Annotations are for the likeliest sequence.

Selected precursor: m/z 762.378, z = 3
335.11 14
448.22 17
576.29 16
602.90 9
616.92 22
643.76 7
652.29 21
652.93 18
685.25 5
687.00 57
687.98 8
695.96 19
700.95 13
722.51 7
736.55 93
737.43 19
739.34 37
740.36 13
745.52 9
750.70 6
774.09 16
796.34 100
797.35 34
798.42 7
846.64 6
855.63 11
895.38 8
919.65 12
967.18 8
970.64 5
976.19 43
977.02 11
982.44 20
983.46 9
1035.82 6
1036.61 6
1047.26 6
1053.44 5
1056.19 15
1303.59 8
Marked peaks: y2+ (335.11) | y3+ (448.22) | y4+ (576.29) | y5+ (739.34) | y6+ (796.34) | y7+ (895.38) | y8+ (982.44) | y9+ (1053.44) | y16++ (970.64) | y17++ (1035.82) | b10++ (616.92) | b11+ (1303.59) | b11++ (652.29) | b12++ (695.96) | b13++ (745.52) | b14++ (774.09) | b15++ (855.63) | b16++ (919.65) | b17++ (976.19) | b18++ (1056.19) | b6-NH3+ (685.25) | b12-H2O++ (687.00) | b13-H2O++ (736.55) | b15-H2O++ (846.64) | b17-H2O++ (967.18) | y5+ isotope (740.36) | y6+ isotope (797.35) | y8+ isotope (983.46)
Putative peptide: DVMLENFRNLASVGYQLC(+57.02)R
Certainty: confident
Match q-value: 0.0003; Precursor neutral mass: 2284.112 Da

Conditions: Recorded for this sample: run type: standard; material: synthetic tryptic peptide pool. Spectra were recorded on Orbitrap Fusion ETD using CID fragmentation. Low-resolution MS/MS; allow 0.5 m/z on fragment masses. Source: synthetic peptides.